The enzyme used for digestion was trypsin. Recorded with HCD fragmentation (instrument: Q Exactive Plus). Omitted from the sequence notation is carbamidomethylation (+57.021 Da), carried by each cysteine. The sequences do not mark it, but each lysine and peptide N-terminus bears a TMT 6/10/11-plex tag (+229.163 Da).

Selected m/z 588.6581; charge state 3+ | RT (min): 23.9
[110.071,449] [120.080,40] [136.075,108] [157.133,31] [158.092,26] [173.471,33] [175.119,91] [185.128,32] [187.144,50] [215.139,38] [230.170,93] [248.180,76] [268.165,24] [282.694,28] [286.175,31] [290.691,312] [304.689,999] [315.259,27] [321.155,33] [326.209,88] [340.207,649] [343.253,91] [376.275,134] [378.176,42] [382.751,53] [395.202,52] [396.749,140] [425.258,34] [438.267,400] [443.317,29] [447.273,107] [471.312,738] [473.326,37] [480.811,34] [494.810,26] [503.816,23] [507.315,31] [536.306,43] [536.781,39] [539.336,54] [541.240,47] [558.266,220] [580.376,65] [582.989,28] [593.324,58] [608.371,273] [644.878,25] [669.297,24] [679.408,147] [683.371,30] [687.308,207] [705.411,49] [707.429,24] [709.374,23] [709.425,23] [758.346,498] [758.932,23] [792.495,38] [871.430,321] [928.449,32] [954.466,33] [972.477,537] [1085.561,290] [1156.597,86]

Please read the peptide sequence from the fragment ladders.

Given a precursor m/z of 588.6581 and a charge of 3+, the neutral mass equals 1762.952 Da.

Start at 19.018 (water plus a proton) and follow the y series from the C-terminus:
y1 175.119: +156.101 = R
y3 395.202: +220.083 = a gap that may be G + Y (this step gives no order)
y4 558.266: +163.064 = Y
y5 687.308: +129.042 = E
y6 758.346: +71.038 = A
y7 871.430: +113.084 = L/I
y8 972.477: +101.047 = T
y9 1085.561: +113.084 = L/I
y10 1156.597: +71.036 = A
What remains between the final y ion and the whole peptide (MH+)? 607.36 = residues left unassigned

b series, read from the N-terminus, beginning at a proton (1.007):
b1 343.253: +342.246 = L/I with the terminal +229.16
b2 471.312: +128.059 = Q
b3 608.371: +137.059 = H
b4 679.408: +71.037 = A
b5 792.495: +113.087 = L/I

Partial sequence: LQHALTLAEY<gap 220.083>R. L stands for leucine or isoleucine, which have the same mass.

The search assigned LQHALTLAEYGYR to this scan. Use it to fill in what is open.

220.083 Da is GY, whose residues add up to 220.085.
The peptide's calculated mass is 1762.957 Da.

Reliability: 99%
Annotated peaks:
110.071,imm. H
136.075,imm. Y
157.133,AL-CO internal
158.092,y1-NH3
175.119,y1
185.128,AL internal
187.144,LT-CO internal
215.139,LT internal
230.170,whole tag
268.165,ALT-H2O internal
286.175,ALT internal
304.689,b3(2+)
315.259,a1
321.155,y2-NH3
340.207,b4(2+)
343.253,b1
378.176,y3-NH3
395.202,y3
396.749,b5(2+)
438.267,b6-H2O(2+)
443.317,a2
447.273,b6(2+)
471.312,b2
494.810,b7-H2O(2+)
503.816,b7(2+)
539.336,b8(2+)
541.240,y4-NH3
558.266,y4
580.376,a3
608.371,b3
669.297,y5-H2O
679.408,b4
687.308,y5
758.346,y6
792.495,b5
871.430,y7
954.466,y8-H2O
972.477,y8
1085.561,y9
1156.597,y10